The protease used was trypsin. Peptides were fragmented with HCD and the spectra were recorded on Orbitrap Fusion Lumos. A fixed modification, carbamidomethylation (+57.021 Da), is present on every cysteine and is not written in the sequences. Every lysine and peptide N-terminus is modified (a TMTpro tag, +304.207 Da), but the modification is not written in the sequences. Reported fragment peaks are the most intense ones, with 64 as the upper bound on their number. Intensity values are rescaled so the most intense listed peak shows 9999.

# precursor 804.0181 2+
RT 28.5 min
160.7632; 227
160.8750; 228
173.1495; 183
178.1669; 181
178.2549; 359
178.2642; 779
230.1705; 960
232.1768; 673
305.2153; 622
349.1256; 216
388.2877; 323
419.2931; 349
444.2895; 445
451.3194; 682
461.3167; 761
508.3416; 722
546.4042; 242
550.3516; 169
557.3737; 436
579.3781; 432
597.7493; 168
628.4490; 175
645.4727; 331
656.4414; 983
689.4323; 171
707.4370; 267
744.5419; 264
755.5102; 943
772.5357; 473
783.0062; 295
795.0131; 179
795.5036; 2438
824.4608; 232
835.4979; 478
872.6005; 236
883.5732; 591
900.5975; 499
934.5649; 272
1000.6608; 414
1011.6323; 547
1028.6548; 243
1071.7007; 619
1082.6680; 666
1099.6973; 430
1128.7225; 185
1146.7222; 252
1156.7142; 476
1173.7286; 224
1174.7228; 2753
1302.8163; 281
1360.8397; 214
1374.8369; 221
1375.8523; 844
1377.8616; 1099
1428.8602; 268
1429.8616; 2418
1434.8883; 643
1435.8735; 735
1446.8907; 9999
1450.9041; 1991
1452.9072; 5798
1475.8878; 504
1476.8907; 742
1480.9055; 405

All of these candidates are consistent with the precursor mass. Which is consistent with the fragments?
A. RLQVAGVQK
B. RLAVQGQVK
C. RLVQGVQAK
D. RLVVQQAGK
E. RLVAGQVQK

Choose D, RLVVQQAGK. Matched b and y ion counts: 6 for A, 4 for B, 5 for C, 14 for D and 7 for E.

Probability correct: 99%
Fragment annotation: parent-NH3^2+ 795.5036, b3-NH3 656.4414, b4-NH3 755.5102, b1 461.3167, y2 508.3416, y1 451.3194, b7-NH3 1082.6680, cleaved tag 305.2153, a7 1071.7007, b5-NH3 883.5732, b6-NH3 1011.6323, b5 900.5975, y5 835.4979, b8 1156.7142, b4 772.5357, b2-NH3 557.3737, y3 579.3781, b7 1099.6973, a6 1000.6608, a3 645.4727, y6 934.5649, y4 707.4370, a4 744.5419, y8 1146.7222, b6 1028.6548, a2 546.4042, a5 872.6005, a8 1128.7225, parent-H2O^2+ 795.0131, y4-H2O 689.4323, b7^2+ 550.3516